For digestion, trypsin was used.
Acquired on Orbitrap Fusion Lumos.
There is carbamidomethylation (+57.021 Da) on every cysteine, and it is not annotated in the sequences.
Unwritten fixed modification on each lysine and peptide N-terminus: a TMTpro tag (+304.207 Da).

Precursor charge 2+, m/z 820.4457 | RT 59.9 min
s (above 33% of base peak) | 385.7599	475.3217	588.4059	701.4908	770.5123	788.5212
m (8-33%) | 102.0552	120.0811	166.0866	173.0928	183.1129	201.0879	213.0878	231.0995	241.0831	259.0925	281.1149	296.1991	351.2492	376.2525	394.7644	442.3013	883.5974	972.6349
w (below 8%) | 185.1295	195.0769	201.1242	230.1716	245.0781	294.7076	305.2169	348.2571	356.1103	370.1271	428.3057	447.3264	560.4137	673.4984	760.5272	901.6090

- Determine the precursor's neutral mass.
  The calculation (m/z − 1.00728) × 2 returns 1638.877 Da.

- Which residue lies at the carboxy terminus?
  Residue: phenylalanine (F).

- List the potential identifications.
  {"AVLLSLAEEEDF": 0.99}

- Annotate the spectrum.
  102.0552 imm. E, 120.0811 imm. F, 166.0866 y1, 173.0928 int. AE-28, 183.1129 int. LS-18, 185.1295 int. LA, 201.0879 int. AE, 201.1242 int. LS, 231.0995 int. EE-28, 241.0831 int. EE-18, 245.0781 int. ED, 259.0925 int. EE, 281.1149 y2, 305.2169 intact tag, 348.2571 a1, 376.2525 b1, 447.3264 a2, 475.3217 b2, 560.4137 a3, 588.4059 b3, 673.4984 a4, 701.4908 b4, 760.5272 a5, 770.5123 b5-18, 788.5212 b5, 883.5974 b6-18, 901.6090 b6, 972.6349 b7

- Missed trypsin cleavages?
  None.

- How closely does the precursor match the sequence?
  Against the calculated m/z of 820.4411, the error is +5.6 ppm.